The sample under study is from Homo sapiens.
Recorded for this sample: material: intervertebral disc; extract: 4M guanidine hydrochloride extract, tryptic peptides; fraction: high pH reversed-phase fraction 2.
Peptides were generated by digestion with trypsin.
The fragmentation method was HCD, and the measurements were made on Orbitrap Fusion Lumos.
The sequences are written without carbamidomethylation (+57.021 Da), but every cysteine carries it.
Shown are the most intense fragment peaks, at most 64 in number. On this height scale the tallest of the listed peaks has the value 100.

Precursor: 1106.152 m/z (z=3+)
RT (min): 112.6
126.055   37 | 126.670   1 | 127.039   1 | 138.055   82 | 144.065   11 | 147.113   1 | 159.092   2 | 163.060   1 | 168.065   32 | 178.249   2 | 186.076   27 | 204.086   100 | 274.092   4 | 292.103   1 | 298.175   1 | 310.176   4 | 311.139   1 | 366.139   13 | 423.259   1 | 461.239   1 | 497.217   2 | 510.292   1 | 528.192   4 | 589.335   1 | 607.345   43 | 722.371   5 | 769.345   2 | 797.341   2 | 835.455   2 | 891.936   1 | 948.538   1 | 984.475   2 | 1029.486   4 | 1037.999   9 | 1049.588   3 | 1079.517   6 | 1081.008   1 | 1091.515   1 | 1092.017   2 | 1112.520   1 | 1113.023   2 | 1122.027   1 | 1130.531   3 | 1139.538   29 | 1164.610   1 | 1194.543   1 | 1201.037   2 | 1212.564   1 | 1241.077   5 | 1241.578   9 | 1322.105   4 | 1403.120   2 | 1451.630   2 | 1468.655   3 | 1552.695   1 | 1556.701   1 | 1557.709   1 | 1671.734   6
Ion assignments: HexNAc fragment oxonium = 138.055, HexNAc fragment oxonium = 144.065, y(1) = 147.113, immonium W = 159.092, HexNAc-2H2O oxonium = 168.065, HexNAc-H2O oxonium = 186.076, HexNAc oxonium = 204.086, internal PSL = 298.175, y(2) = 310.176, b(2) = 311.139, HexHexNAc oxonium = 366.139, y(3) = 423.259, internal PSLY = 461.239, b(3) = 497.217, y(4) = 510.292, Hex2HexNAc oxonium = 528.192, y(5)-H2O = 589.335, y(5) = 607.345, y(6) = 722.371, a(5) = 769.345, b(5) = 797.341, y(7) = 835.455, y(8) = 948.538, Y0++ = 1037.999, y(9) = 1049.588, Y1++ = 1139.538, y(10) = 1164.610, Y1+Fuc++ = 1212.564, Y2++ = 1241.077, Y2++ 13C = 1241.578, Y3++ = 1322.105, Y4++ = 1403.120, b(11)-NH3 = 1451.630, b(11) = 1468.655
Suggested sequence: YFWYHNDTLLDPSLYK carrying about 1241 Da of N-glycan of unsettled composition
Probability: 90%
Lower-ranked matches: none found